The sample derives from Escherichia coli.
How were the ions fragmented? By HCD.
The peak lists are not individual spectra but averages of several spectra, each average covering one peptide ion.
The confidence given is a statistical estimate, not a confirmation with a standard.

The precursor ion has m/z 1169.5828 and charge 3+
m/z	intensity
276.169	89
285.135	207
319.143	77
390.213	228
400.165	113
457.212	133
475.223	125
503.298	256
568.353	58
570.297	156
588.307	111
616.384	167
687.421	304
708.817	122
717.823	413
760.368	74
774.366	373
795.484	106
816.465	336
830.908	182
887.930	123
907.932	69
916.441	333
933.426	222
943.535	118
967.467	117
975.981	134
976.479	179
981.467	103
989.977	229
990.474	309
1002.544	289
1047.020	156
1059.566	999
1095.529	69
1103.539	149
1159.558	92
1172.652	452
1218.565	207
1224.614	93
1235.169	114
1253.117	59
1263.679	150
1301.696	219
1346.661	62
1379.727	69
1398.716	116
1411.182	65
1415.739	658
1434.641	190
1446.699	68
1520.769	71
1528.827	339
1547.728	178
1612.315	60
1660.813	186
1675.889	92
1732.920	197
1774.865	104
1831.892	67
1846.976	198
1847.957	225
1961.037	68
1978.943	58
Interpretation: FHDYRVDGLDSELLNGFINELGWEALLNTR (99%)
Modified residues: none
Monoisotopic mass: 3505.7266 Da
Cleavages seen: 22 of 29
Residues whose order the peaks leave open: F1-H2, Y4-D7, G8-L9, S11-E12, T29-R30
Ion assignments: {"276.169": "y2 +TR", "390.213": "y3 +N", "503.298": "y4 +L", "616.384": "y5 +L", "687.421": "y6 +A", "816.465": "y7 +E", "1002.544": "y8 +W", "1059.566": "y9 +G", "1172.652": "y10 +L", "1301.696": "y11 +E", "1415.739": "y12 +N", "1528.827": "y13 +I", "1675.889": "y14 +F", "1732.920": "y15 +G", "1846.976": "y16 +N", "285.135": "b2 +FH", "400.165": "b3 +D", "933.426": "b7", "1103.539": "b9 +GL", "1218.565": "b10 +D", "1434.641": "b12 +SE", "717.823": "b12++", "1547.728": "b13 +L", "774.366": "b13++", "1660.813": "b14 +L", "830.908": "b14++", "1774.865": "b15 +N", "887.930": "b15++", "1831.892": "b16 +G", "916.441": "b16++", "1978.943": "b17 +F", "989.977": "b17++", "1224.614": "b21++", "1253.117": "b22++ +G", "1398.716": "y12-NH3", "708.817": "b12-H2O++", "907.932": "b16-NH3++", "981.467": "b17-NH3++", "1159.558": "b20-NH3++", "319.143": "int. NGF", "990.474": "b17++ isotope", "1847.957": "y16 isotope"}